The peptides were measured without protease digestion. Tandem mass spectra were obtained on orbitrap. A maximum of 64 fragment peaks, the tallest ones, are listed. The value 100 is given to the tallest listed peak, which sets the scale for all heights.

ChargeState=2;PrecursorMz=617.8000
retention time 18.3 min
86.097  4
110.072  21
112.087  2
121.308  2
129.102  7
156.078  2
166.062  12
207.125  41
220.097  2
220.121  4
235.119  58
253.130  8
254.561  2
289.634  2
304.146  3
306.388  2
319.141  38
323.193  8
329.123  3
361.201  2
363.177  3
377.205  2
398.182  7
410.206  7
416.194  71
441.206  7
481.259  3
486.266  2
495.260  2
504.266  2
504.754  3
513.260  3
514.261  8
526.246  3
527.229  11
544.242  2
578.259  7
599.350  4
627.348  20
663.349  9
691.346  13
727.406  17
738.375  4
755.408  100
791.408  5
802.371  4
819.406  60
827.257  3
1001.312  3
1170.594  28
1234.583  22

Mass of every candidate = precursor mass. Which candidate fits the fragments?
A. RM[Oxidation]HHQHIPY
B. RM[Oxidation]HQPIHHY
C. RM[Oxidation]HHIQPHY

It is C, RM[Oxidation]HHIQPHY.

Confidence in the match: very high, 99%
Annotated peaks:
| m/z | ion |
|---|---|
| 755.41 | b6-CH4SO |
| 416.19 | y3 |
| 819.41 | b6 |
| 319.14 | y2 |
| 110.07 | imm H |
| 627.35 | b5-CH4SO |
| 691.35 | b5 |
| 527.23 | y4-NH3 |
| 663.35 | a5 |
| 514.26 | b4-CH4SO |
| 398.18 | y3-H2O |
| 578.26 | b4 |
| 441.21 | b3 |
| 410.21 | b6²⁺ |
| 791.41 | a6 |
| 802.37 | b6-NH3 |
| 86.10 | imm L/I |
| 304.15 | b2 |
| 363.18 | QPH internal |
| 526.25 | y4-H2O |
| 112.09 | imm R-NH3 |
| 544.24 | y4 |
| 377.21 | b3-CH4SO |
| 289.63 | b4²⁺ |